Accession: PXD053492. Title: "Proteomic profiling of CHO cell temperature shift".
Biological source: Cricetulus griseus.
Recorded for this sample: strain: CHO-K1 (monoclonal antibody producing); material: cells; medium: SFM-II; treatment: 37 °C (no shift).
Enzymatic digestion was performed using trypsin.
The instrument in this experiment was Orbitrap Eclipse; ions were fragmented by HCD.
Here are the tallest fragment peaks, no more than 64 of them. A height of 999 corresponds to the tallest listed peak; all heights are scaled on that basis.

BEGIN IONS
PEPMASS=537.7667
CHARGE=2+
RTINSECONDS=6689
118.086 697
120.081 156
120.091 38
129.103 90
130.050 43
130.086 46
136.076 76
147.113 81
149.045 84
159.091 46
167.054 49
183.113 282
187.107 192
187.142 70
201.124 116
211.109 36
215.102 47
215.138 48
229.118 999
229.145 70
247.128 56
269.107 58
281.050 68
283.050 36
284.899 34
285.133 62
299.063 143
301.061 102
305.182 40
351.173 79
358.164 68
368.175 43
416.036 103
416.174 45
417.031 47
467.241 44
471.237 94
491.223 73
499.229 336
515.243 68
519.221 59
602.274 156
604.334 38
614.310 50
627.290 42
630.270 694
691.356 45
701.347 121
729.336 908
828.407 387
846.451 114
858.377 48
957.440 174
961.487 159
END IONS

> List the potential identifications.
DVFHMVVEV, 0.99

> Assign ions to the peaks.
y1 = 118.086; imm F = 120.081; a2 = 187.107; b2 = 215.102; y2-H2O = 229.118; y2 = 247.128; internal HM = 269.107; internal FH = 285.133; internal HMV = 368.175; internal FHM = 416.174; internal HMVV = 467.241; a4 = 471.237; b4 = 499.229; internal VFHM = 515.243; a5 = 602.274; b5 = 630.270; a6 = 701.347; b6 = 729.336; b7 = 828.407; b8 = 957.440

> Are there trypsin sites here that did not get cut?
Missed cleavages: none.

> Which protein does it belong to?
inorganic diphosphatase (Ppa1, A0A9J7EWB5), residues 42 to 50.